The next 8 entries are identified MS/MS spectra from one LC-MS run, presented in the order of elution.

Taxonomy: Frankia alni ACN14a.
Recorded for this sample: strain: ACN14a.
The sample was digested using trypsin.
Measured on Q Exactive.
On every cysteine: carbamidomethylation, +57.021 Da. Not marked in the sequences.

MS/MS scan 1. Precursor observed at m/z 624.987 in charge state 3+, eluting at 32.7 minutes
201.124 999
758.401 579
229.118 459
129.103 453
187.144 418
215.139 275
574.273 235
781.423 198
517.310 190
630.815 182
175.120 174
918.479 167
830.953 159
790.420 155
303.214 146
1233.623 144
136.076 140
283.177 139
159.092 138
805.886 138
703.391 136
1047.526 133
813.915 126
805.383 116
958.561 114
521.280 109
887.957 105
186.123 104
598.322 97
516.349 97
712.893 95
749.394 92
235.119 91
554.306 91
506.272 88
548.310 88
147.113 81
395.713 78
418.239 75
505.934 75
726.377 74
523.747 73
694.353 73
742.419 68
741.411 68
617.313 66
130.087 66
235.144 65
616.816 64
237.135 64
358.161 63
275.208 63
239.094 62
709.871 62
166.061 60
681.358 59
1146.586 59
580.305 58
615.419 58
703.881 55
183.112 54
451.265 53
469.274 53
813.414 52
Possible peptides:
  DLEPGKSVEGASWVDRK (prob. 99%)
Fragment assignments:
201.124 999 a2
758.401 579 y14^2+
229.118 459 b2
129.103 453 y1-H2O
187.144 418 ?
215.139 275 ?
574.273 235 ?
781.423 198 ?
517.310 190 y4
630.815 182 ?
175.120 174 ?
918.479 167 y8
830.953 159 ?
790.420 155 y6
303.214 146 y2
1233.623 144 y11
136.076 140 ?
283.177 139 internal PGK
159.092 138 immonium W
805.886 138 ?
703.391 136 y5
1047.526 133 y9
813.915 126 y15-H2O^2+
805.383 116 ?
958.561 114 ?
521.280 109 ?
887.957 105 ?
186.123 104 internal GK
598.322 97 internal PGKSVE
516.349 97 ?
712.893 95 ?
749.394 92 y14-H2O^2+
235.119 91 ?
554.306 91 ?
506.272 88 y14^3+ isotope
548.310 88 ?
147.113 81 y1
395.713 78 y6^2+
418.239 75 y3
505.934 75 y14^3+
726.377 74 ?
523.747 73 ?
694.353 73 ?
742.419 68 ?
741.411 68 ?
617.313 66 y11^2+
130.087 66 y1-NH3
235.144 65 ?
616.816 64 ?
237.135 64 ?
358.161 63 b3
275.208 63 ?
239.094 62 ?
709.871 62 y13^2+
166.061 60 ?
681.358 59 y12^2+
1146.586 59 y10
580.305 58 ?
615.419 58 ?
703.881 55 ?
183.112 54 ?
451.265 53 ?
469.274 53 internal PGKSV
813.414 52 ?
Probably co-isolated: TLVHESIHDDLVAGLKK [z=3] - b2 215.14 | y2 275.21 | b4 451.27 | y5 516.35 | b5 580.31 | y6 615.42 | y9 958.56

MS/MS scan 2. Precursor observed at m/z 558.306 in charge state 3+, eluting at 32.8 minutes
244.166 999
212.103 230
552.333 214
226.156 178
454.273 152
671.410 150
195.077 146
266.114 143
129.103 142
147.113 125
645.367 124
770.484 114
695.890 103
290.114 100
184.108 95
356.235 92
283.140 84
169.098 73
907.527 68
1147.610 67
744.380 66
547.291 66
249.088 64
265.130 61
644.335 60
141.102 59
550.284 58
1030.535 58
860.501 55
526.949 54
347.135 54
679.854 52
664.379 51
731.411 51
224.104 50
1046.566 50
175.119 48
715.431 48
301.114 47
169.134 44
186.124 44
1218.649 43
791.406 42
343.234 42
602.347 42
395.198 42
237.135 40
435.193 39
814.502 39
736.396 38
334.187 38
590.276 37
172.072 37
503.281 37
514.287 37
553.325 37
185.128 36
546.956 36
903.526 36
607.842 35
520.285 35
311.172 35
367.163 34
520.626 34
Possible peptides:
  NPATGEPVHVAASVVPK (prob. 99%)
Fragment assignments:
244.166 999 y2
212.103 230 b2
552.333 214 y11^2+
226.156 178 y2-H2O
454.273 152 y9^2+
671.410 150 y7
195.077 146 b2-NH3
266.114 143 b3-NH3
129.103 142 y1-H2O
147.113 125 y1
645.367 124 y13^2+
770.484 114 y8
695.890 103 y14^2+
290.114 100 ?
184.108 95 a2
356.235 92 ?
283.140 84 b3
169.098 73 internal PA
907.527 68 ?
1147.610 67 ?
744.380 66 ?
547.291 66 ?
249.088 64 ?
265.130 61 b3-H2O
644.335 60 ?
141.102 59 internal PA-CO
550.284 58 ?
1030.535 58 ?
860.501 55 ?
526.949 54 ?
347.135 54 ?
679.854 52 ?
664.379 51 ?
731.411 51 y15^2+
224.104 50 ?
1046.566 50 ?
175.119 48 ?
715.431 48 ?
301.114 47 ?
169.134 44 ?
186.124 44 ?
1218.649 43 ?
791.406 42 ?
343.234 42 y3
602.347 42 ?
395.198 42 ?
237.135 40 internal VH
435.193 39 ?
814.502 39 ?
736.396 38 ?
334.187 38 internal PVH
590.276 37 ?
172.072 37 ?
503.281 37 ?
514.287 37 ?
553.325 37 ?
185.128 36 ?
546.956 36 ?
903.526 36 ?
607.842 35 ?
520.285 35 ?
311.172 35 ?
367.163 34 b4-NH3
520.626 34 ?
Probably co-isolated: NGEVLVGEVAK [z=2] - b2 172.07 | b3 301.11 | y5 503.28 | y6 602.35 | y7 715.43 | y8 814.50

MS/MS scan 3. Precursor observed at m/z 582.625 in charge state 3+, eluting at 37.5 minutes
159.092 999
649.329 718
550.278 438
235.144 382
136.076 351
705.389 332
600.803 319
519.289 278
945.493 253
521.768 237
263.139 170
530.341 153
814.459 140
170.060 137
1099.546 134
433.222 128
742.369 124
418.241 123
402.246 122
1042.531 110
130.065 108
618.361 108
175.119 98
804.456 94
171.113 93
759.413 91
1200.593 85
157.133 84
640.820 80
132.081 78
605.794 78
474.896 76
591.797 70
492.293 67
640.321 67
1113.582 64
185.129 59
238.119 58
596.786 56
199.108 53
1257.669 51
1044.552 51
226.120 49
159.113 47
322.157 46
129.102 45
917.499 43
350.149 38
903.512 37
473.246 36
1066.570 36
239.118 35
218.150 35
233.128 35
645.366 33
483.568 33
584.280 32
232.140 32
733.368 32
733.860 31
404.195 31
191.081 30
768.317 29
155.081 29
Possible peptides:
  VYWPTGPGENDKGLGR (prob. 99%)
Fragment assignments:
159.092 999 immonium W
649.329 718 y13^2+
550.278 438 y11^2+
235.144 382 a2
136.076 351 immonium Y
705.389 332 ?
600.803 319 y12^2+
519.289 278 ?
945.493 253 ?
521.768 237 y10^2+
263.139 170 b2
530.341 153 y5
814.459 140 ?
170.060 137 ?
1099.546 134 y11
433.222 128 y13^3+
742.369 124 y14^2+
418.241 123 ?
402.246 122 y4
1042.531 110 y10
130.065 108 ?
618.361 108 ?
175.119 98 y1
804.456 94 ?
171.113 93 internal GL
759.413 91 y7
1200.593 85 y12
157.133 84 ?
640.820 80 y13-NH3^2+
132.081 78 ?
605.794 78 ?
474.896 76 ?
591.797 70 y12-H2O^2+
492.293 67 ?
640.321 67 y13-H2O^2+
1113.582 64 ?
185.129 59 ?
238.119 58 ?
596.786 56 ?
199.108 53 internal PT
1257.669 51 ?
1044.552 51 ?
226.120 49 ?
159.113 47 ?
322.157 46 internal YW-CO
129.102 45 ?
917.499 43 ?
350.149 38 internal YW
903.512 37 ?
473.246 36 y9^2+
1066.570 36 ?
239.118 35 ?
218.150 35 ?
233.128 35 ?
645.366 33 y6
483.568 33 ?
584.280 32 ?
232.140 32 y2
733.368 32 y14-H2O^2+
733.860 31 y14-NH3^2+
404.195 31 ?
191.081 30 ?
768.317 29 ?
155.081 29 internal GP

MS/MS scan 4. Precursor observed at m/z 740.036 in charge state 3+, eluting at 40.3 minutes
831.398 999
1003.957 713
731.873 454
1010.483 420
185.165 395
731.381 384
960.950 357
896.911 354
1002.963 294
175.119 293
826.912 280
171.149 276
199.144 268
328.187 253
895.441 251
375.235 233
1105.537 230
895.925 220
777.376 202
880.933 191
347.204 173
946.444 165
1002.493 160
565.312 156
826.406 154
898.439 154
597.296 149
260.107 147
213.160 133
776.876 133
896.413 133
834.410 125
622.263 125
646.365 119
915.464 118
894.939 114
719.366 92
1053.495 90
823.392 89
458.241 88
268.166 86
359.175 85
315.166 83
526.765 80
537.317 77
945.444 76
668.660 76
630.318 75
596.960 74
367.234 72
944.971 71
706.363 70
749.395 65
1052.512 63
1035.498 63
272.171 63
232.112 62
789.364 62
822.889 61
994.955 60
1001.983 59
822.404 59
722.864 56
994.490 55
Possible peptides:
  VVVCVPTYNERDNLPDTAR (prob. 90%)
Fragment assignments:
831.398 999 y14^2+
1003.957 713 ?
731.873 454 ?
1010.483 420 y17^2+
185.165 395 ?
731.381 384 ?
960.950 357 y16^2+
896.911 354 ?
1002.963 294 ?
175.119 293 y1
826.912 280 ?
171.149 276 a2
199.144 268 b2
328.187 253 ?
895.441 251 ?
375.235 233 ?
1105.537 230 ?
895.925 220 ?
777.376 202 ?
880.933 191 y15^2+
347.204 173 y3
946.444 165 ?
1002.493 160 ?
565.312 156 ?
826.406 154 ?
898.439 154 ?
597.296 149 ?
260.107 147 ?
213.160 133 ?
776.876 133 ?
896.413 133 ?
834.410 125 ?
622.263 125 ?
646.365 119 ?
915.464 118 ?
894.939 114 ?
719.366 92 ?
1053.495 90 ?
823.392 89 y14-NH3^2+ isotope
458.241 88 b4
268.166 86 ?
359.175 85 internal VVC
315.166 83 ?
526.765 80 ?
537.317 77 ?
945.444 76 ?
668.660 76 ?
630.318 75 ?
596.960 74 ?
367.234 72 ?
944.971 71 ?
706.363 70 ?
749.395 65 ?
1052.512 63 ?
1035.498 63 ?
272.171 63 ?
232.112 62 ?
789.364 62 ?
822.889 61 y14-NH3^2+
994.955 60 ?
1001.983 59 ?
822.404 59 ?
722.864 56 ?
994.490 55 ?

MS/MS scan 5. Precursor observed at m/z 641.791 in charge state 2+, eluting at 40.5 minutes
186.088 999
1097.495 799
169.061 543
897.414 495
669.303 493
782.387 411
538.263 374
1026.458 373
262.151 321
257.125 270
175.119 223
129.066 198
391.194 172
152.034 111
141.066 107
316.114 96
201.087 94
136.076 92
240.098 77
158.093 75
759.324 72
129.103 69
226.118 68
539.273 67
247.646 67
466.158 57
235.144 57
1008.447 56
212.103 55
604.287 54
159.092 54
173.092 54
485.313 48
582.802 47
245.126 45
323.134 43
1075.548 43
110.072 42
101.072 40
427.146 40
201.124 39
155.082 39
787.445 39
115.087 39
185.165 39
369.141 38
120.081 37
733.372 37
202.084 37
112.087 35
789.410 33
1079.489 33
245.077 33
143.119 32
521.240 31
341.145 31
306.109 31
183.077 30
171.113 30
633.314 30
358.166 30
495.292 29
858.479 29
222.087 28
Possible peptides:
  GQAEDLMFESR (prob. 99%)
Fragment assignments:
186.088 999 b2
1097.495 799 y9
169.061 543 b2-NH3
897.414 495 y7
669.303 493 y5
782.387 411 y6
538.263 374 y4
1026.458 373 y8
262.151 321 y2
257.125 270 b3
175.119 223 y1
129.066 198 ?
391.194 172 y3
152.034 111 ?
141.066 107 ?
316.114 96 internal AED
201.087 94 internal AE
136.076 92 ?
240.098 77 b3-NH3
158.093 75 a2
759.324 72 ?
129.103 69 ?
226.118 68 ?
539.273 67 ?
247.646 67 ?
466.158 57 ?
235.144 57 ?
1008.447 56 y8-H2O
212.103 55 ?
604.287 54 ?
159.092 54 ?
173.092 54 internal AE-CO
485.313 48 ?
582.802 47 ?
245.126 45 y2-NH3
323.134 43 ?
1075.548 43 ?
110.072 42 ?
101.072 40 immonium Q
427.146 40 ?
201.124 39 ?
155.082 39 ?
787.445 39 ?
115.087 39 ?
185.165 39 ?
369.141 38 b4-NH3
120.081 37 immonium F
733.372 37 ?
202.084 37 ?
112.087 35 immonium R-NH3
789.410 33 ?
1079.489 33 y9-H2O
245.077 33 internal ED
143.119 32 ?
521.240 31 y4-NH3
341.145 31 ?
306.109 31 ?
183.077 30 internal AE-H2O
171.113 30 ?
633.314 30 ?
358.166 30 ?
495.292 29 ?
858.479 29 ?
222.087 28 ?

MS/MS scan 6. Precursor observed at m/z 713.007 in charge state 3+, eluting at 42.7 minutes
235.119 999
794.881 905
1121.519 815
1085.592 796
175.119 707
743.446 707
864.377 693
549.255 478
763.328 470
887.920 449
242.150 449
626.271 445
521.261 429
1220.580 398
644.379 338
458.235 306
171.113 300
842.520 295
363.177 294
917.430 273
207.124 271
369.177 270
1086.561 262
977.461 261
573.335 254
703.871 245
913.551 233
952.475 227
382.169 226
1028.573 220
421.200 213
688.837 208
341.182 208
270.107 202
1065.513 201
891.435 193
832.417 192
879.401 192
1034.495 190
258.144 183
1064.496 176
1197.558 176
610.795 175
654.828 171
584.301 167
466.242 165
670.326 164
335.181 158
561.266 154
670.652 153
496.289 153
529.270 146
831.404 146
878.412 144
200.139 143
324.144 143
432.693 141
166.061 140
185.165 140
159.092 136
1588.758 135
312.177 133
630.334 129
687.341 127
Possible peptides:
  GAPHWPDGVVGSITHCAGYR (prob. 99%)
Fragment assignments:
235.119 999 internal PH
794.881 905 y15^2+
1121.519 815 y10
1085.592 796 ?
175.119 707 y1
743.446 707 ?
864.377 693 y7
549.255 478 b5
763.328 470 y6
887.920 449 y16^2+
242.150 449 ?
626.271 445 y5
521.261 429 a5
1220.580 398 y11
644.379 338 ?
458.235 306 ?
171.113 300 ?
842.520 295 ?
363.177 294 b4
917.430 273 b9
207.124 271 internal PH-CO
369.177 270 internal PDGV
1086.561 262 ?
977.461 261 y8
573.335 254 ?
703.871 245 ?
913.551 233 ?
952.475 227 ?
382.169 226 y6^2+
1028.573 220 ?
421.200 213 internal PHW
688.837 208 y13^2+
341.182 208 ?
270.107 202 internal PDG
1065.513 201 ?
891.435 193 ?
832.417 192 ?
879.401 192 y16-NH3^2+
1034.495 190 ?
258.144 183 internal GSI
1064.496 176 y9
1197.558 176 ?
610.795 175 y11^2+
654.828 171 ?
584.301 167 ?
466.242 165 y4
670.326 164 ?
335.181 158 a4
561.266 154 y10^2+
670.652 153 ?
496.289 153 ?
529.270 146 ?
831.404 146 ?
878.412 144 ?
200.139 143 ?
324.144 143 internal HW
432.693 141 y7^2+
166.061 140 ?
185.165 140 ?
159.092 136 immonium W
1588.758 135 y15
312.177 133 ?
630.334 129 ?
687.341 127 ?

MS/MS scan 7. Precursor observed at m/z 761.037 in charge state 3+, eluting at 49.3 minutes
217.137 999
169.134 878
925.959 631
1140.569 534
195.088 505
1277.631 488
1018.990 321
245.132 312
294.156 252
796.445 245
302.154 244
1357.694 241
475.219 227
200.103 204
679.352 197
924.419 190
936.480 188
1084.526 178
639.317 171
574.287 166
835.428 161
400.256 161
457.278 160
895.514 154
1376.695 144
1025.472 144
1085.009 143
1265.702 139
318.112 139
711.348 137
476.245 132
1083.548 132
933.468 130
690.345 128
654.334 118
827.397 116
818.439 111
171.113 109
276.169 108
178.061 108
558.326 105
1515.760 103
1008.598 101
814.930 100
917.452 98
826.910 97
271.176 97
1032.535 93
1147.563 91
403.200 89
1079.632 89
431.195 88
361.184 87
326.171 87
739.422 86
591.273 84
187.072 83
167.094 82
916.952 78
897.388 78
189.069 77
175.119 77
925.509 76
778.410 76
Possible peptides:
  IMGEPTFEVHGFTGGYTGPGVK (prob. 99%)
Fragment assignments:
217.137 999 a2
169.134 878 ?
925.959 631 y18^2+
1140.569 534 y12
195.088 505 ?
1277.631 488 y13
1018.990 321 y20^2+
245.132 312 b2
294.156 252 ?
796.445 245 ?
302.154 244 b3
1357.694 241 ?
475.219 227 internal EPTF
200.103 204 ?
679.352 197 ?
924.419 190 ?
936.480 188 y10
1084.526 178 ?
639.317 171 y13^2+
574.287 166 internal PTFEV
835.428 161 y9
400.256 161 y4
457.278 160 y5
895.514 154 ?
1376.695 144 y14
1025.472 144 ?
1085.009 143 ?
1265.702 139 ?
318.112 139 internal MGE
711.348 137 internal PTFEVH
476.245 132 ?
1083.548 132 y11
933.468 130 ?
690.345 128 ?
654.334 118 ?
827.397 116 ?
818.439 111 ?
171.113 109 ?
276.169 108 ?
178.061 108 ?
558.326 105 y6
1515.760 103 ?
1008.598 101 ?
814.930 100 ?
917.452 98 y18-NH3^2+
826.910 97 y16^2+
271.176 97 ?
1032.535 93 ?
1147.563 91 ?
403.200 89 a4
1079.632 89 ?
431.195 88 b4
361.184 87 ?
326.171 87 ?
739.422 86 ?
591.273 84 ?
187.072 83 internal GE
167.094 82 ?
916.952 78 y18-H2O^2+
897.388 78 ?
189.069 77 internal MG
175.119 77 ?
925.509 76 ?
778.410 76 y8
Probably co-isolated: GHVFNVLGTPLDVDKVDAETR [z=3] - y1 175.12 | b2 195.09 | y2 276.17 | b3 294.16 | y4 476.25 | y5 591.27 | b6 654.33 | y6 690.35 | y7 818.44 | y8 933.47 | y9 1032.54 | y10 1147.56 | y12 1357.69 | y14 1515.76

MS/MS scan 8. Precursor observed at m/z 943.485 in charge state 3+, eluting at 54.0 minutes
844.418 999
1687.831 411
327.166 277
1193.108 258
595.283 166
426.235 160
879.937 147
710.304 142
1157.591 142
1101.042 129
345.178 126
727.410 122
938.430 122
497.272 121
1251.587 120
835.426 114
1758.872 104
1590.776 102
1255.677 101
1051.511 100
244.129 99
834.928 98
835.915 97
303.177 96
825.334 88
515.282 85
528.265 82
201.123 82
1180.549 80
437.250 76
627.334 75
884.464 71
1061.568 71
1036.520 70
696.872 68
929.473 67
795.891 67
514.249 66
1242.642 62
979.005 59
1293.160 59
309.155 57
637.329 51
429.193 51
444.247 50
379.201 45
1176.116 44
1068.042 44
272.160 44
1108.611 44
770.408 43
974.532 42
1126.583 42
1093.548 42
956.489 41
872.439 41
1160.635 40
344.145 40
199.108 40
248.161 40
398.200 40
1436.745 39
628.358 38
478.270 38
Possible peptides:
  SGVTVAIEDVVAPPNKAEILDDYEQR (prob. 99%)
Fragment assignments:
844.418 999 y14^2+
1687.831 411 y14
327.166 277 b4-H2O
1193.108 258 y21^2+
595.283 166 y4
426.235 160 b5-H2O
879.937 147 y15^2+
710.304 142 y5
1157.591 142 y20^2+
1101.042 129 y19^2+
345.178 126 b4
727.410 122 ?
938.430 122 y7
497.272 121 b6-H2O
1251.587 120 y10
835.426 114 ?
1758.872 104 y15
1590.776 102 y13
1255.677 101 ?
1051.511 100 y8
244.129 99 b3
834.928 98 ?
835.915 97 y14-NH3^2+
303.177 96 y2
825.334 88 y6
515.282 85 b6
528.265 82 ?
201.123 82 internal VT
1180.549 80 y9
437.250 76 internal PPNK
627.334 75 ?
884.464 71 ?
1061.568 71 ?
1036.520 70 y18^2+
696.872 68 ?
929.473 67 y16^2+
795.891 67 y13^2+
514.249 66 ?
1242.642 62 y22^2+
979.005 59 y17^2+
1293.160 59 y23^2+
309.155 57 internal PPN
637.329 51 internal PPNKAE
429.193 51 ?
444.247 50 b5
379.201 45 ?
1176.116 44 ?
1068.042 44 ?
272.160 44 internal TVA
1108.611 44 ?
770.408 43 ?
974.532 42 ?
1126.583 42 ?
1093.548 42 ?
956.489 41 ?
872.439 41 b9
1160.635 40 ?
344.145 40 internal EDV
199.108 40 ?
248.161 40 ?
398.200 40 ?
1436.745 39 ?
628.358 38 b7
478.270 38 ?